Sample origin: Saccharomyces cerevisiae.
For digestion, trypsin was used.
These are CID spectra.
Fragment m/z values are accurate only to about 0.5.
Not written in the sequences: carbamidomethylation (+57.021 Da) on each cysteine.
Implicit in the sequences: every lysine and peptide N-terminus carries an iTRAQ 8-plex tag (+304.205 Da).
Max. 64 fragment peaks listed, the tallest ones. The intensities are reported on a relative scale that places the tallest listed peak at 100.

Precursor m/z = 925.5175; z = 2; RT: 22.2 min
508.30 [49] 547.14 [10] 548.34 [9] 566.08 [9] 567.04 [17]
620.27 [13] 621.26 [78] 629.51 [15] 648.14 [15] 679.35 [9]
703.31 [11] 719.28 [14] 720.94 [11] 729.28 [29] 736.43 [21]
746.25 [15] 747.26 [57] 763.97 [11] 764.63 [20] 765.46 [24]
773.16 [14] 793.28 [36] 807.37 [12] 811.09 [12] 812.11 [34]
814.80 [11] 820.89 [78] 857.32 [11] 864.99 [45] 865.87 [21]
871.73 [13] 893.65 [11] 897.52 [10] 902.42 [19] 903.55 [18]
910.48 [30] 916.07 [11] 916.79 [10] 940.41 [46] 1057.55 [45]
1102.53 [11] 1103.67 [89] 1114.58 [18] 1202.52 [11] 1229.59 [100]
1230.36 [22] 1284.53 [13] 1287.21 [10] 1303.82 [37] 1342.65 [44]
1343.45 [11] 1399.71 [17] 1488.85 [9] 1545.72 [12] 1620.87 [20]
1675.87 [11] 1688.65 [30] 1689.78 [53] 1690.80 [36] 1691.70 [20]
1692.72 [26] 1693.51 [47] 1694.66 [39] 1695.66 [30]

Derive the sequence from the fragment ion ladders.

The neutral mass of the precursor (m/z 925.5175, 2+) is 1849.020 Da.

Starting from water plus a proton (19.018), the y series reads from the C-terminus:
y2 508.30: +489.28 = a gap (could be G + K(+304.21), in either order)
y3 621.26: +112.96 = L/I
y4 736.43: +115.17 = D
y5 793.28: +56.85 = G
y6 940.41: +147.13 = F
y7 1103.67: +163.26 = Y
y8 1202.52: +98.85 = V
y9 1303.82: +101.30 = T
y11 1488.85: +185.03 = a gap (could be A + N, or G + Q, in either order)
Intact peptide (MH+) less the final y ion: 361.18 = G with the terminal +304.21

b ladder from the N-terminus, baseline proton = 1.007:
b(n) 547.14: +546.13 = a gap (could be E + L/I, or N + Q, after taking off the terminal +304.21, in either order)
b(n) 648.14: +101.00 = T
b(n) 747.26: +99.12 = V
b(n) 910.48: +163.22 = Y
b(n) 1057.55: +147.07 = F
b(n) 1114.58: +57.03 = G
b(n) 1229.59: +115.01 = D
b(n) 1342.65: +113.06 = L/I
b(n) 1399.71: +57.06 = G
Last b ion to MH+ minus water: 432.31 = K(+304.21)

The steps fix G<185.03>TVYFGDLGK, where a mass stands for residues that they leave open. Leu and Ile weigh the same, so both are written L.

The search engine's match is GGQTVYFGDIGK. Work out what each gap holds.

GQ accounts for the 185.03 gap (calc. 185.080).
Its calculated mass is 1849.020 Da, and the precursor gives 1849.020.

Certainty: confident, 99%
Assignments: 508.30 y2; 547.14 b3; 620.27 a4; 621.26 y3; 648.14 b4; 719.28 a5 or y4-NH3; 729.28 b5-H2O; 736.43 y4; 747.26 b5; 793.28 y5; 910.48 b6; 916.79 parent-H2O(2+); 940.41 y6; 1057.55 b7; 1103.67 y7; 1114.58 b8; 1202.52 y8; 1229.59 b9; 1303.82 y9; 1342.65 b10; 1343.45 b10 M+1; 1399.71 b11; 1488.85 y11